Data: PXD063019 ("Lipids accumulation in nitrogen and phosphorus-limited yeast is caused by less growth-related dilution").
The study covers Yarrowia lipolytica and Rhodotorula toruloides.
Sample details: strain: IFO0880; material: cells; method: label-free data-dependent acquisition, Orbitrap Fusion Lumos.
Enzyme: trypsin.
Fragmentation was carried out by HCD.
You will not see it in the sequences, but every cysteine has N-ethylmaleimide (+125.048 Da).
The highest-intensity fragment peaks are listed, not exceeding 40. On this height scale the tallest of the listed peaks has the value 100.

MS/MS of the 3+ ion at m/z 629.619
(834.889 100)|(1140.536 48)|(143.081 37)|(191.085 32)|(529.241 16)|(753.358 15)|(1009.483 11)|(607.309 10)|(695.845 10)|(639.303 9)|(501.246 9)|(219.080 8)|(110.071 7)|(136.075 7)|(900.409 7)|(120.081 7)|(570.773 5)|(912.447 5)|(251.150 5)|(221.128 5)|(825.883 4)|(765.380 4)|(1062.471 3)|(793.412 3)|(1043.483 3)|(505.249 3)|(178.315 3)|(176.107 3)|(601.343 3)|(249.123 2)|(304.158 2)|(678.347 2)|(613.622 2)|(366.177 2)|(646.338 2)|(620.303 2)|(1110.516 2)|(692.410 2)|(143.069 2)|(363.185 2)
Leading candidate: SMYDLHPMFSAPFSEK
Probability: 99%
Elemental formula: C86H123N19O25S2
Intensity explained: 77%
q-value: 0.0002
Order taken from the database: P12-F13, S14-K16
Peak labels:
(834.889 100) [y14^2+]|(1140.536 48) [y10]|(143.081 37) [none]|(191.085 32) [a2]|(529.241 16) [internal-YDLH]|(753.358 15) [y13^2+]|(1009.483 11) [none]|(607.309 10) [y5]|(695.845 10) [y12^2+]|(639.303 9) [y11^2+]|(501.246 9) [none]|(219.080 8) [b2]|(110.071 7) [Imm-H]|(136.075 7) [Imm-Y]|(900.409 7) [y15^2+]|(120.081 7) [Imm-F]|(570.773 5) [y10^2+]|(912.447 5) [y8]|(251.150 5) [internal-LH]|(221.128 5) [none]|(825.883 4) [y14-18^2+]|(765.380 4) [y7]|(1062.471 3) [none]|(793.412 3) [none]|(1043.483 3) [y9]|(505.249 3) [none]|(178.315 3) [none]|(176.107 3) [none]|(601.343 3) [none]|(249.123 2) [none]|(304.158 2) [y5^2+]|(678.347 2) [y6]|(613.622 2) [none]|(366.177 2) [internal-DLH]|(646.338 2) [none]|(620.303 2) [none]|(1110.516 2) [none]|(692.410 2) [none]|(143.069 2) [none]|(363.185 2) [y3]